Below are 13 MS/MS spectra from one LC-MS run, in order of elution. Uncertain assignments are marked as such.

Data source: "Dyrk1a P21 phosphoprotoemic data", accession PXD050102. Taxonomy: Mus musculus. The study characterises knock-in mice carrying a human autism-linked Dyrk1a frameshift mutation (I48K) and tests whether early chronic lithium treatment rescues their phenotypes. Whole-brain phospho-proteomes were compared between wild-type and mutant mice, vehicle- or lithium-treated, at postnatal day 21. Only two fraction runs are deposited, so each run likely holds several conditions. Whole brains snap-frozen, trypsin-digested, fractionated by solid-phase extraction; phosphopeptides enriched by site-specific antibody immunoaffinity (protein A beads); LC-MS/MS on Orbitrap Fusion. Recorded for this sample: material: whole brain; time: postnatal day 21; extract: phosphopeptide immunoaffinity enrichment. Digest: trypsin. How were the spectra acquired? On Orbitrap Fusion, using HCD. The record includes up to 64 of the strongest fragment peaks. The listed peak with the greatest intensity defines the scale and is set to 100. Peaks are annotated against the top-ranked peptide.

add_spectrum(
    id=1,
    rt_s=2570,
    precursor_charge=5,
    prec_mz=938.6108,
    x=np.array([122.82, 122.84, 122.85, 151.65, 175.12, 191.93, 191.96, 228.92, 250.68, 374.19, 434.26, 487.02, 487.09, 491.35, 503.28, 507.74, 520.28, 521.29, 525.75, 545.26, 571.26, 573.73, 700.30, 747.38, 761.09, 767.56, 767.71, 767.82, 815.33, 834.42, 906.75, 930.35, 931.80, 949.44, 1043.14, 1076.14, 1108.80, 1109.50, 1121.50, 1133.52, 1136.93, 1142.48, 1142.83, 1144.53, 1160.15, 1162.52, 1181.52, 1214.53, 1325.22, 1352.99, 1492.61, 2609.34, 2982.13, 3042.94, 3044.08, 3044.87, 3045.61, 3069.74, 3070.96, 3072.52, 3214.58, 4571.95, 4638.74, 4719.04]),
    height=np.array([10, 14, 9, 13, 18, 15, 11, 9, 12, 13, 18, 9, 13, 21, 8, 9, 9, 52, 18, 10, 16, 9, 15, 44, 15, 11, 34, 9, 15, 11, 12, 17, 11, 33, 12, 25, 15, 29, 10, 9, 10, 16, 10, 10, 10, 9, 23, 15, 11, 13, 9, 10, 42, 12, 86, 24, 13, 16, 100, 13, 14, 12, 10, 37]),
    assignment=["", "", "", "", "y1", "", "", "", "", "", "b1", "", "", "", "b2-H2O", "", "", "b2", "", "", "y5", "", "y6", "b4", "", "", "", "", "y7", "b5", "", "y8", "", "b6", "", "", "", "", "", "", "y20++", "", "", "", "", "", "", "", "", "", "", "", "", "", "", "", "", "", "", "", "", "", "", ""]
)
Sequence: [TMTpro]-ESPESDTGSATTSSDDIK[TMTpro]PRSEDY[Phospho]DAGGSQDDEGSHDR (0.25) / [TMTpro]-ESPESDTGSATTSSDDIK[TMTpro]PRSEDYDAGGS[Phospho]QDDEGSHDR (0.15) / [TMTpro]-ESPESDTGSATTSSDDIK[TMTpro]PRS[Phospho]EDYDAGGSQDDEGSHDR (0.15) / [TMTpro]-ESPESDTGS[Phospho]ATTSSDDIK[TMTpro]PRSEDYDAGGSQDDEGSHDR (0.10)
Neutral mass: 4688.018 Da

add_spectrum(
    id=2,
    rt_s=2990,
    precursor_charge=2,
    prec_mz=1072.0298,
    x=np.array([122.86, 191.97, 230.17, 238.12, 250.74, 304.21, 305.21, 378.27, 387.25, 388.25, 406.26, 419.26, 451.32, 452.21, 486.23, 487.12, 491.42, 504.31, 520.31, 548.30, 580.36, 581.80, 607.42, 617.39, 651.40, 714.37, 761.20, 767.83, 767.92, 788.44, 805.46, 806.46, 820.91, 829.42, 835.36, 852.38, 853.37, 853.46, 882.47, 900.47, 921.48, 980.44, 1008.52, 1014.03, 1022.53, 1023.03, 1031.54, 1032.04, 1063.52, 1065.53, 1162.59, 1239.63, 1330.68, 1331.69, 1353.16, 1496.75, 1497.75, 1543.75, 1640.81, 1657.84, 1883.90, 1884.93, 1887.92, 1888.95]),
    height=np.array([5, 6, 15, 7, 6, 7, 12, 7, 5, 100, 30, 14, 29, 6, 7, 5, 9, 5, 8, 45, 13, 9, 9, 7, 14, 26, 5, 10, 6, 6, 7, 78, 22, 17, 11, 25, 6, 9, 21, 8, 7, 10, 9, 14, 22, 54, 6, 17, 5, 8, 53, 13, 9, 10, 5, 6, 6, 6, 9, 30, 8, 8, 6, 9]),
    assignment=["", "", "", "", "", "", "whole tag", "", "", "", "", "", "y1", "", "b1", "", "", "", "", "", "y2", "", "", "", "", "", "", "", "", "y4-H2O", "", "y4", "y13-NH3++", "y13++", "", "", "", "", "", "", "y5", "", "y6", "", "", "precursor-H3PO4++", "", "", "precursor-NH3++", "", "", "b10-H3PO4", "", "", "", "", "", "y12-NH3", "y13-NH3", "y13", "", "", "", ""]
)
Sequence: [TMTpro]-T[Phospho]PPAANQASDPEEK[TMTpro] (0.90)
Monoisotopic mass: 2142.0491 Da; Cleavages seen: 6 of 13; Protein's organism: Mus musculus; Neutral mass: 2142.045 Da
Probable co-eluting peptide: [TMTpro]-NEPS[Phospho]PAPPDSDAEK[TMTpro] (2+, m/z 1071.52): 548.30 b2; 651.40 y3; 853.46 y5; 980.44 b6; 1065.53 y7; 1162.59 y8; 1330.68 y10

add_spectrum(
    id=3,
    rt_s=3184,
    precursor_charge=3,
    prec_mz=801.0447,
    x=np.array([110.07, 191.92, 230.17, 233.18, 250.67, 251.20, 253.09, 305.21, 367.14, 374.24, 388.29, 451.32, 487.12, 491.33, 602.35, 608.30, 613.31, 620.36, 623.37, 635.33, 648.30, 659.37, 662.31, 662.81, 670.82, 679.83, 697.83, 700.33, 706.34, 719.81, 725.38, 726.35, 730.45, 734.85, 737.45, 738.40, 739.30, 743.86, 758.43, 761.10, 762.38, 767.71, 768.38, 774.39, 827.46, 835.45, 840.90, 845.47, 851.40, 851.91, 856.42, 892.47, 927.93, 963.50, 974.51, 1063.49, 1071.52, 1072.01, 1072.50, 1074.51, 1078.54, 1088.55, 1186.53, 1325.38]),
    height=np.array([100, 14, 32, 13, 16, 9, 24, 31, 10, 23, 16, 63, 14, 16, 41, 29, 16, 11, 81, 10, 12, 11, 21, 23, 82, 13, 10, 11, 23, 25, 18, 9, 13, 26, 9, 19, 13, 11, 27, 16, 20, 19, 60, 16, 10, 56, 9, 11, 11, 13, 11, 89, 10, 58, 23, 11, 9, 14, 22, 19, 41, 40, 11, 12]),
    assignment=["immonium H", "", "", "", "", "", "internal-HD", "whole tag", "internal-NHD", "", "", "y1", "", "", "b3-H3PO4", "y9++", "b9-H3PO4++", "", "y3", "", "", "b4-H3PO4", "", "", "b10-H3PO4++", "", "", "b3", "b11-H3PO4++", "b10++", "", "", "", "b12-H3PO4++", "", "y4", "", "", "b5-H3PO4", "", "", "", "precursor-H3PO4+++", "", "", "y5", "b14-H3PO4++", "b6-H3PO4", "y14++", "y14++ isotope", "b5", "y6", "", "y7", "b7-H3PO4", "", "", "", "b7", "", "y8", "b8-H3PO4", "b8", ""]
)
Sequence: [TMTpro]-S[Phospho]LDGVSENHDAGPDGDK[TMTpro] (0.99)
Monoisotopic mass: 2400.1092 Da; Cleavages seen: 11 of 16; Protein's organism: Mus musculus; Neutral mass: 2400.112 Da

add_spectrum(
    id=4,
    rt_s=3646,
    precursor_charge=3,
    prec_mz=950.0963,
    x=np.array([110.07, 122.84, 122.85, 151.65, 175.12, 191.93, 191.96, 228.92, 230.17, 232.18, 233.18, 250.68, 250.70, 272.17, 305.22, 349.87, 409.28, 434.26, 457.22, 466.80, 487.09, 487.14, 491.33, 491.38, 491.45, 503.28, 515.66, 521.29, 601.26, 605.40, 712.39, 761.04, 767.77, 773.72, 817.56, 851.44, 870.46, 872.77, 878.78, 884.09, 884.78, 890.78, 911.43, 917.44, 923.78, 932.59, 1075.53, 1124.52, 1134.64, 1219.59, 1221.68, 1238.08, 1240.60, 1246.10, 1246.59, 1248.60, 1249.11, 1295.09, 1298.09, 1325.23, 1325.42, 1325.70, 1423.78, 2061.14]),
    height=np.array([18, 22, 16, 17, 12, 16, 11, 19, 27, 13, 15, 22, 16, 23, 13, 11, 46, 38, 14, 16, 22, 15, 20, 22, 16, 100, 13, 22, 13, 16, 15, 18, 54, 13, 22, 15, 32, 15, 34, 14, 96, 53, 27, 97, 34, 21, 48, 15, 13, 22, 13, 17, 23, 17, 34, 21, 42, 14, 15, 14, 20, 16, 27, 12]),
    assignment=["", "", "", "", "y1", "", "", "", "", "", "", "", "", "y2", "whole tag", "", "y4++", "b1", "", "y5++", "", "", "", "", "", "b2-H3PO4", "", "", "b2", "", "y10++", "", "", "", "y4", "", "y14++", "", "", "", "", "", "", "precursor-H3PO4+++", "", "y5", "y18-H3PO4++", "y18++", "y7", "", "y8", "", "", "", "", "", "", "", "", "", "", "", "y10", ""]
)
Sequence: [TMTpro]-ES[Phospho]PES[Phospho]DTGSATTSSDDIK[TMTpro]PR (0.95)
Monoisotopic mass: 2847.2710 Da; Cleavages seen: 10 of 19; Neutral mass: 2847.267 Da

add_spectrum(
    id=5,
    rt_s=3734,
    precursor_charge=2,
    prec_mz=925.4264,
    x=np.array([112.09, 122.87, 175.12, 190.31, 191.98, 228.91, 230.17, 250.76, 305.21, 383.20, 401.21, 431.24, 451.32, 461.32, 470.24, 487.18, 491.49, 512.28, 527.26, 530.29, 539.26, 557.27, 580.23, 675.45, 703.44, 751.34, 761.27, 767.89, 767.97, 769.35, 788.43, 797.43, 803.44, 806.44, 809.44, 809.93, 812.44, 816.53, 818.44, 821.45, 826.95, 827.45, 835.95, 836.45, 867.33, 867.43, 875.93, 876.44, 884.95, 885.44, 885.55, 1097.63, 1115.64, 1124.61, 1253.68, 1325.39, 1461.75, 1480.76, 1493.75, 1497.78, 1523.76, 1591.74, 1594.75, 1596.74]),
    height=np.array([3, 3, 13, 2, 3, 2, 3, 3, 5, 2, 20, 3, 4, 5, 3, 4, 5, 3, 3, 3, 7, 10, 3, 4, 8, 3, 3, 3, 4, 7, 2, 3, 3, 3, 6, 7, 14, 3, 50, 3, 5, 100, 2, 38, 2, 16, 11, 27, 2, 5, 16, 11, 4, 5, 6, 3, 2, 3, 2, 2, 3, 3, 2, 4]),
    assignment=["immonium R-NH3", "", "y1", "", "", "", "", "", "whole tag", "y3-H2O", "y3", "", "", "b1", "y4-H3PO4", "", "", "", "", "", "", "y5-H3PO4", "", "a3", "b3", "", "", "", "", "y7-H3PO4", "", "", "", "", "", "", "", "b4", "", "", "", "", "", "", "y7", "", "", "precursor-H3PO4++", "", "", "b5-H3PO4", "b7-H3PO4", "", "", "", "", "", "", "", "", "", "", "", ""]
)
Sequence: [TMTpro]-RLEIS[Phospho]PDSS[Phospho]PER (0.95) / [TMTpro]-RLEIS[Phospho]PDS[Phospho]SPER (0.05)
Monoisotopic mass: 1848.8345 Da; Cleavages seen: 6 of 11; Protein's organism: Mus musculus; Neutral mass: 1848.838 Da

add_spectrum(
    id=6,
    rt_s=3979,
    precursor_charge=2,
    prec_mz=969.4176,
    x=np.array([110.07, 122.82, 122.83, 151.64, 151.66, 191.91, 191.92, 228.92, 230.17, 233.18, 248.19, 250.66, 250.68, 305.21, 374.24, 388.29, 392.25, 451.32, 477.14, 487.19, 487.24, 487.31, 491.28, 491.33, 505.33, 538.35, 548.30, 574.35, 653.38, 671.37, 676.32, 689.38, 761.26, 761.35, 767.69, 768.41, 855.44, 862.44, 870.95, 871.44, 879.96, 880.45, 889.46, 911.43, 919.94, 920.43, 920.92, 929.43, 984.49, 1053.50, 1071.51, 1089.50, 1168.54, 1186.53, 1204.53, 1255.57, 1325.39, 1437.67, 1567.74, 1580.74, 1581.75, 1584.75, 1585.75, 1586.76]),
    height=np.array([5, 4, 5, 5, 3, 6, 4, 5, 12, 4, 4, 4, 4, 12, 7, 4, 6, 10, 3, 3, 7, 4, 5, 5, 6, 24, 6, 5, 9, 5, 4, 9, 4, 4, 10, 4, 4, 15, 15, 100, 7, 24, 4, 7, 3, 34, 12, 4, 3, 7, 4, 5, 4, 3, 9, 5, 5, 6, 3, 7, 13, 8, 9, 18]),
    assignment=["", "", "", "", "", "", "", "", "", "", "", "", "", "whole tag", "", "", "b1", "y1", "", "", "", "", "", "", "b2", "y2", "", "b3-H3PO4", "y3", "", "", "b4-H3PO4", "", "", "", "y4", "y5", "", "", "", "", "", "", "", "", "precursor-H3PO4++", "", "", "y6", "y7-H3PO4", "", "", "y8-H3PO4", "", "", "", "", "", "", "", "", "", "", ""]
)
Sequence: [TMTpro]-SLS[Phospho]DS[Phospho]ESDDSK[TMTpro] (0.90)
Monoisotopic mass: 1936.8201 Da; Cleavages seen: 8 of 10; Protein's organism: Mus musculus; Neutral mass: 1936.821 Da

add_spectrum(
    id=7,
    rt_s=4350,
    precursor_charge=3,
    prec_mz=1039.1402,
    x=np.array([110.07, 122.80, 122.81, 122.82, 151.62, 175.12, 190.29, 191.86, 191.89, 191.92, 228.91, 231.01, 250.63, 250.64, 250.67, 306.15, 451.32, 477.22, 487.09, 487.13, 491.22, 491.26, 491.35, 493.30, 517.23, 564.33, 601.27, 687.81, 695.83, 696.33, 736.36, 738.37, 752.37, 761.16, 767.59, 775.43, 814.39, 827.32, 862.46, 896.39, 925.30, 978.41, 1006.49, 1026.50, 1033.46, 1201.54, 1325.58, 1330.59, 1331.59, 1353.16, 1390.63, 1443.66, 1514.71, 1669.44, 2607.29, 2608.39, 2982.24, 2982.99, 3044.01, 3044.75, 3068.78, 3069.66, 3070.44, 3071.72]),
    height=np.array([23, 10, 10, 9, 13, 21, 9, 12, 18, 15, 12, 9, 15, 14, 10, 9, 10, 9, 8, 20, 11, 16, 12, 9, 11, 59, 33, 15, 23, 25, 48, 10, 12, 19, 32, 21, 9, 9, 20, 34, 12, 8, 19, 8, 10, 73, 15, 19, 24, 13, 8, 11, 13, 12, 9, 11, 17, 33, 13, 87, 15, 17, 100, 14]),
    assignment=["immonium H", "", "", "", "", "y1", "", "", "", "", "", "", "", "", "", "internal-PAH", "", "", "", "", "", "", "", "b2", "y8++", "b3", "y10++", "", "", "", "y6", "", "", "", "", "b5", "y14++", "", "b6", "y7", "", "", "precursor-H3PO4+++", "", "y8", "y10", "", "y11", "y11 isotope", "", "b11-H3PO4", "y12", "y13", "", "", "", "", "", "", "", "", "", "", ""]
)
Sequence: [TMTpro]-TSAPNSQS[Phospho]SEDLAIEPAHC[Carbamidomethyl]PSTFER (0.55) / [TMTpro]-TSAPNSQSS[Phospho]EDLAIEPAHC[Carbamidomethyl]PSTFER (0.40)
Protein's organism: Mus musculus; Neutral mass: 3114.399 Da

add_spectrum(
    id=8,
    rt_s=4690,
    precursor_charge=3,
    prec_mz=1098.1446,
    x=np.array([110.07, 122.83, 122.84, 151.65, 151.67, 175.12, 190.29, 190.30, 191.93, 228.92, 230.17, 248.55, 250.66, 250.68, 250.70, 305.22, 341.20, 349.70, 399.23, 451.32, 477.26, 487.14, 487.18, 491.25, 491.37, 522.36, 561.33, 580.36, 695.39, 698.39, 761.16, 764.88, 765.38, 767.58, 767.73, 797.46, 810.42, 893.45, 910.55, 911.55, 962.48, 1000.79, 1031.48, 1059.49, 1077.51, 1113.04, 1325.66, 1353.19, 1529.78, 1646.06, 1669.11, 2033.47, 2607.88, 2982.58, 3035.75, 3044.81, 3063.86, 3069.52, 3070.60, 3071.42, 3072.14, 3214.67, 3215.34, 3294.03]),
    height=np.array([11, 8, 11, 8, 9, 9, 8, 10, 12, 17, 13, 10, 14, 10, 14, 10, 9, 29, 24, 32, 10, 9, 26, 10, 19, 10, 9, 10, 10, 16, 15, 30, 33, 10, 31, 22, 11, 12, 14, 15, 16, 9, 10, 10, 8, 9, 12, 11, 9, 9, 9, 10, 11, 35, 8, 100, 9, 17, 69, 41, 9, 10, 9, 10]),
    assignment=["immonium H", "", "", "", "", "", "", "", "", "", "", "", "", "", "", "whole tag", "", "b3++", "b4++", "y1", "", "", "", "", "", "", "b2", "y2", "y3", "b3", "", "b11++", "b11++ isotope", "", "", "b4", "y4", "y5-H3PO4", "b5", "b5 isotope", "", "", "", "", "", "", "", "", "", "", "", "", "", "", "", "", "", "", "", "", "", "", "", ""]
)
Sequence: [TMTpro]-QQHVISTEEGDMMETNS[Phospho]T[Phospho]DDEK[TMTpro] (0.55) / [TMTpro]-QQHVISTEEGDMMET[Phospho]NST[Phospho]DDEK[TMTpro] (0.25) / [TMTpro]-QQHVISTEEGDMMET[Phospho]NS[Phospho]TDDEK[TMTpro] (0.10)
Protein's organism: Mus musculus; Neutral mass: 3291.412 Da

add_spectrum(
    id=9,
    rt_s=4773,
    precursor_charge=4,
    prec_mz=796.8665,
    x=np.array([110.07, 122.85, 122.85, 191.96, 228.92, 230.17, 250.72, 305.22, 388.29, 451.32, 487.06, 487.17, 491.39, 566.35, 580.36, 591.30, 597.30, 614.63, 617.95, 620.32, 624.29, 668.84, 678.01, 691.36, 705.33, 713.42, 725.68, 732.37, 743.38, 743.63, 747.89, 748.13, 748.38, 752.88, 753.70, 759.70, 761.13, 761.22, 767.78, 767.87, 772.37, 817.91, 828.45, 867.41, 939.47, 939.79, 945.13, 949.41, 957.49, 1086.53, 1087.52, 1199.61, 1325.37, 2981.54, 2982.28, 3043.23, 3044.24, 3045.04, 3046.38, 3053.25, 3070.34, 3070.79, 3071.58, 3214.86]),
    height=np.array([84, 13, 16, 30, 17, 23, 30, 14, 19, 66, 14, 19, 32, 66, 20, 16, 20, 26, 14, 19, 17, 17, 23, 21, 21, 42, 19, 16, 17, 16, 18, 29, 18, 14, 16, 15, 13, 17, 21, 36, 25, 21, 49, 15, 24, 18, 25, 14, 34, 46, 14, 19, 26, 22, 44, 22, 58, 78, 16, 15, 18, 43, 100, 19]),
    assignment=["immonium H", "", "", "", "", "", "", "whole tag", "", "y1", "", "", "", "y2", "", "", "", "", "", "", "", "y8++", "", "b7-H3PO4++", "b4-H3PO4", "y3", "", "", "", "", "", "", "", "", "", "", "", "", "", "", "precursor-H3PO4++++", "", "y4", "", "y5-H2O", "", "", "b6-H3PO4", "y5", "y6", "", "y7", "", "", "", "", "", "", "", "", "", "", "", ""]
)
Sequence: [TMTpro]-S[Phospho]DTDEDK[TMTpro]TS[Phospho]THLEEDFDK[TMTpro] (0.35) / [TMTpro]-S[Phospho]DTDEDK[TMTpro]T[Phospho]STHLEEDFDK[TMTpro] (0.20) / [TMTpro]-SDT[Phospho]DEDK[TMTpro]TS[Phospho]THLEEDFDK[TMTpro] (0.20) / [TMTpro]-S[Phospho]DTDEDK[TMTpro]TST[Phospho]HLEEDFDK[TMTpro] (0.10)
Neutral mass: 3183.437 Da

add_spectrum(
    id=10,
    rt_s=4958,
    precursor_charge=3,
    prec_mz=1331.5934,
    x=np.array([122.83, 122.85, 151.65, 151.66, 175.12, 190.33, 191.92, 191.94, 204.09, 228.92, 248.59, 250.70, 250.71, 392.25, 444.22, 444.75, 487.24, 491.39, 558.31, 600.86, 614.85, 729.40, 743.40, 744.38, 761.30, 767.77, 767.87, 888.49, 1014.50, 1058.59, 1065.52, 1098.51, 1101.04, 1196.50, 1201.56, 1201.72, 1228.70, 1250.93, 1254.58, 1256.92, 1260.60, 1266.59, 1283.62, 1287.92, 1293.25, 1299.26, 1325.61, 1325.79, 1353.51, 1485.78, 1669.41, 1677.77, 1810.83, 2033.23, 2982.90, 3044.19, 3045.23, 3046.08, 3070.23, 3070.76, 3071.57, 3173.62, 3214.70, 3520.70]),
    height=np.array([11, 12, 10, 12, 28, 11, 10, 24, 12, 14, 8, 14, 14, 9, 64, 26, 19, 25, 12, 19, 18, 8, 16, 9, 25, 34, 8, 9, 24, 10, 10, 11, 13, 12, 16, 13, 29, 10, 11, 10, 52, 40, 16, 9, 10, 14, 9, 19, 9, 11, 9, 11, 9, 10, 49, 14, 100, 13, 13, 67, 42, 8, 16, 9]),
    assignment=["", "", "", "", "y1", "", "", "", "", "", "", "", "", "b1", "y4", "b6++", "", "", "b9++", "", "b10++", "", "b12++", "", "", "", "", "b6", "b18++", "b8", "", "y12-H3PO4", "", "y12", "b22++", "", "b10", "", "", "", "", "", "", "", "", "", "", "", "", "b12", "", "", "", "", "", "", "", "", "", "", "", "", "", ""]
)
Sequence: [TMTpro]-SAGRPDAVGLPC[Carbamidomethyl]PGGSEDTASDVS[Phospho]EPSGSAVSS[Phospho]PGDR (0.60) / [TMTpro]-SAGRPDAVGLPC[Carbamidomethyl]PGGSEDTASDVS[Phospho]EPSGS[Phospho]AVSSPGDR (0.10) / [TMTpro]-SAGRPDAVGLPC[Carbamidomethyl]PGGSEDTASDVS[Phospho]EPSGSAVS[Phospho]SPGDR (0.05)
Neutral mass: 3991.758 Da

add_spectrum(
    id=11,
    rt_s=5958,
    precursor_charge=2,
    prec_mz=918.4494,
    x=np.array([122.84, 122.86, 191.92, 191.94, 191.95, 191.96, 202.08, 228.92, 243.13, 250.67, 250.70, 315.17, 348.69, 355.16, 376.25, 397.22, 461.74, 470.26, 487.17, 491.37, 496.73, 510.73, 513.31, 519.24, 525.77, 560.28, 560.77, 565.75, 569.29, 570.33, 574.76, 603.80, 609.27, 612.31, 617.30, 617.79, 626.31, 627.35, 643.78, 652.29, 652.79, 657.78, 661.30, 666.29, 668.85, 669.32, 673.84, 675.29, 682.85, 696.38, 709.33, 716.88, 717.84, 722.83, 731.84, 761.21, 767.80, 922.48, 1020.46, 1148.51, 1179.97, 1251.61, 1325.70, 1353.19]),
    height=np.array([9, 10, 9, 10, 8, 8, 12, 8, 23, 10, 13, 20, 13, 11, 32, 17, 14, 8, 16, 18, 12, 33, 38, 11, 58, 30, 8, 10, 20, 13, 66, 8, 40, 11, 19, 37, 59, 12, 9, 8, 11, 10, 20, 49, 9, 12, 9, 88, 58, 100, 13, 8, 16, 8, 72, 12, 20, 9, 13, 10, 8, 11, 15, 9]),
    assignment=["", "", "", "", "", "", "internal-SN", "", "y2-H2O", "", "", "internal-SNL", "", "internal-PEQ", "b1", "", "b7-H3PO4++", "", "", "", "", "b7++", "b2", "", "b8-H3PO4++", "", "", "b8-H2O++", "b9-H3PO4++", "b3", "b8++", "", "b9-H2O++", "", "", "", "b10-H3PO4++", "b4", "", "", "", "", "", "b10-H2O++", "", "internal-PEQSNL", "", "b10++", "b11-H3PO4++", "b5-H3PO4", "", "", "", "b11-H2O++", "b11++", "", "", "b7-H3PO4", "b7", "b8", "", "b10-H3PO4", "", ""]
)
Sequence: [TMTpro]-AHGGS[Phospho]PEQSNLLEI (0.99)
Monoisotopic mass: 1834.8787 Da; Cleavages seen: 8 of 13; Protein's organism: Mus musculus; Neutral mass: 1834.884 Da

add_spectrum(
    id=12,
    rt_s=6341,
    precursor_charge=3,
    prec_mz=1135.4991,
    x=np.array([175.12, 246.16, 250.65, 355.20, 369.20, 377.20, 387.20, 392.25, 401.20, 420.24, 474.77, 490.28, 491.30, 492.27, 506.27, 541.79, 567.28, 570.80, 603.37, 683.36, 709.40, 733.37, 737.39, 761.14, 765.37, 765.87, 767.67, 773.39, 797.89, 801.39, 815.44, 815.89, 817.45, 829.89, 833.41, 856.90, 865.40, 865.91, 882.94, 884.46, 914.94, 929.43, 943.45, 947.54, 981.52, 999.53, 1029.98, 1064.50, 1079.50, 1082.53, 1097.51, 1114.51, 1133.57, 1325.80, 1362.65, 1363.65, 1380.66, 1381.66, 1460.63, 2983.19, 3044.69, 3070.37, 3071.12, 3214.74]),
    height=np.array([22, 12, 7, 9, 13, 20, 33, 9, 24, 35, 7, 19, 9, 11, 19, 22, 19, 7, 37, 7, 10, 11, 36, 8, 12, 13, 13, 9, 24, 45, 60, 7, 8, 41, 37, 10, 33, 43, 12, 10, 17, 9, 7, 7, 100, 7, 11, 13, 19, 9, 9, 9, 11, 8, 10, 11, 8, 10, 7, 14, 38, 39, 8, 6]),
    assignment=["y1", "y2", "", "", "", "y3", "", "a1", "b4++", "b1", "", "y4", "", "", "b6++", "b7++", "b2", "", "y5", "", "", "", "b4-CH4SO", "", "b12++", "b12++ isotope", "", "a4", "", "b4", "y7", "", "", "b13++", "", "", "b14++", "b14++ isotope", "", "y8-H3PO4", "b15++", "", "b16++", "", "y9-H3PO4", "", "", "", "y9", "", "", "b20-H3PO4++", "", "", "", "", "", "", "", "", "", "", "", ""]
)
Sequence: [TMTpro]-DM[Oxidation]PHPLAGSSSEEAVGGDST[Phospho]PS[Phospho]PDLLMAR (0.70) / [TMTpro]-DM[Oxidation]PHPLAGSSSEEAVGGDS[Phospho]TPS[Phospho]PDLLMAR (0.30)
Protein's organism: Mus musculus; Neutral mass: 3403.475 Da

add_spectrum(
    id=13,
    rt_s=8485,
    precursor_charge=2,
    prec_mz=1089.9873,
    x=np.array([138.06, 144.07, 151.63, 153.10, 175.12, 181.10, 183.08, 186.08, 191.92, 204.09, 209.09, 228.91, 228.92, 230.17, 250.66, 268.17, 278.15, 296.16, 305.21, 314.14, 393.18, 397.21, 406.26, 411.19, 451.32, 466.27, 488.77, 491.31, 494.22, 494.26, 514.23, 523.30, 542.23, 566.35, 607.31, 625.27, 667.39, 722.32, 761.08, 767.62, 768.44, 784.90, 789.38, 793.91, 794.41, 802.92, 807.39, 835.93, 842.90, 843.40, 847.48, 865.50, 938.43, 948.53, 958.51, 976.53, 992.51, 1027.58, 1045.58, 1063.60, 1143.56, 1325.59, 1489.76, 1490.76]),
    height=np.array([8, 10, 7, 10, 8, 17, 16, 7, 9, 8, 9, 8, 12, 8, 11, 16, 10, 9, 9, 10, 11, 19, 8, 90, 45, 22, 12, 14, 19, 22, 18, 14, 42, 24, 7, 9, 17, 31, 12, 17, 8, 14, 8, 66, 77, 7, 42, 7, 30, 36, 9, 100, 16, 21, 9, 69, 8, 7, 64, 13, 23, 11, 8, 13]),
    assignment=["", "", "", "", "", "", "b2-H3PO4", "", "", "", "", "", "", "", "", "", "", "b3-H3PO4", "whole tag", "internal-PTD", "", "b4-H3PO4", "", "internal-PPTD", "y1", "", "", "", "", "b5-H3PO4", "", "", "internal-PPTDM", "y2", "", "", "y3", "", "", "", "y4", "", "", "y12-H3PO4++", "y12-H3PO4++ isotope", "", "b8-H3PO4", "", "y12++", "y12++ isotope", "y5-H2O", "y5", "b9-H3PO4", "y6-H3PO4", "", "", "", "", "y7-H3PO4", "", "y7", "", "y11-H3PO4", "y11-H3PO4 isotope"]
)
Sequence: [Acetyl]-S[Phospho]ALTPPTDMPT[Phospho]PTTDK[TMTpro] (0.85) / [Acetyl]-SALT[Phospho]PPTDMPT[Phospho]PTTDK[TMTpro] (0.15)
Monoisotopic mass: 2177.9529 Da; Cleavages seen: 7 of 15; Neutral mass: 2177.960 Da